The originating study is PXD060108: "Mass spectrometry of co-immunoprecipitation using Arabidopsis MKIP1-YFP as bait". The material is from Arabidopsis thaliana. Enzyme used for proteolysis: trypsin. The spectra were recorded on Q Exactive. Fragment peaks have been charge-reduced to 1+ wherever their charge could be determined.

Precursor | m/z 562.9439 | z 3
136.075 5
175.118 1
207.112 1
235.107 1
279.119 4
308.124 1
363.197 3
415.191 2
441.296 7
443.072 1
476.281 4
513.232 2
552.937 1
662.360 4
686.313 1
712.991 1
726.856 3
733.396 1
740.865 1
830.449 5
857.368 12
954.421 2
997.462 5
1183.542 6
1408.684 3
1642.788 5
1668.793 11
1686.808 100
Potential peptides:
- YALQTLEPAWITSR with a calcium ion in place of two protons (+37.947 Da) (unlocalised), 90%
What each peak is: prec = 1686.808, b7 = 857.368, y7 = 830.449, immonium Y = 136.075, y4 = 476.281, y5 = 662.360, y3 = 363.197, y12++ = 726.856, b8 = 954.421, a2 = 207.112, b2 = 235.107, y1 = 175.118, y6 = 733.396